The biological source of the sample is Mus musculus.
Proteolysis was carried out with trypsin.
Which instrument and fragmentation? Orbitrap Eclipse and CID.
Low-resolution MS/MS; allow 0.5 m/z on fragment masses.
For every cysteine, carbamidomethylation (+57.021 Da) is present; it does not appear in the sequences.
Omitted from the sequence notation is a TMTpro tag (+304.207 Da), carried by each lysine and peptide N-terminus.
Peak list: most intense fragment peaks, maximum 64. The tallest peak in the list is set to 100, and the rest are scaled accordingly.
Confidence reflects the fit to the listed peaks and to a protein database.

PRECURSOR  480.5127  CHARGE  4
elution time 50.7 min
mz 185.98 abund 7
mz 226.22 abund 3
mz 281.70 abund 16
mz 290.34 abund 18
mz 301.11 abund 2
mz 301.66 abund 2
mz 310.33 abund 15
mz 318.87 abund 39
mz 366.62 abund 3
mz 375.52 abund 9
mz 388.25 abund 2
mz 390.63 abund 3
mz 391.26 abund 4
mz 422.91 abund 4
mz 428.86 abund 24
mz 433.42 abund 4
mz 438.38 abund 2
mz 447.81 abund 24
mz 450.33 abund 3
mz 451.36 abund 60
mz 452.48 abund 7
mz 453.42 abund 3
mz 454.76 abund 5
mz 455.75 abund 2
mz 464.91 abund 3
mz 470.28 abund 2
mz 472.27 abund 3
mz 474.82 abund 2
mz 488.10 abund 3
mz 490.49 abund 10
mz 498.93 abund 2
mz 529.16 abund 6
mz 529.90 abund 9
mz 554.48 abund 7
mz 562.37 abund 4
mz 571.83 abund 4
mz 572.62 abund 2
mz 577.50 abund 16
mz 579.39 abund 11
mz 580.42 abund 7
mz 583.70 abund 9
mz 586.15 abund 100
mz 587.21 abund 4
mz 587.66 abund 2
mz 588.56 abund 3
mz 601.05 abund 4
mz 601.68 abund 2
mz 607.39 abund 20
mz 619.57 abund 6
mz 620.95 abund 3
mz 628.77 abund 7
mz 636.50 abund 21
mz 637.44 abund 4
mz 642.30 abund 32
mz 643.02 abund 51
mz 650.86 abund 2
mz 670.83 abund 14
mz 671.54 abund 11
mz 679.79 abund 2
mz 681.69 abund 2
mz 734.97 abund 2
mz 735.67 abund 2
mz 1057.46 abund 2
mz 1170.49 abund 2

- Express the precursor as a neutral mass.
  Result 1918.022 Da; calc: (m/z − 1.00728) × 4.

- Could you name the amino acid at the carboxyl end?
  K, that is, lysine.

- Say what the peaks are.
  [(451.36, "y1+ +K"), (226.22, "y1++"), (636.50, "y3+ +AN"), (318.87, "y3++"), (447.81, "y5++ +EE"), (1057.46, "y6+ +Y"), (1170.49, "y7+ +I"), (586.15, "y7++"), (375.52, "b3++ +CRQ"), (642.30, "b7++"), (452.48, "y1+ isotope"), (637.44, "y3+ isotope")]

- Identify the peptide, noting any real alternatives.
    CRQIYEEANK	99%

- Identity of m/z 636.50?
  Identity of m/z 636.50: y3+ - the last 3 residues (ANK), charge 1+.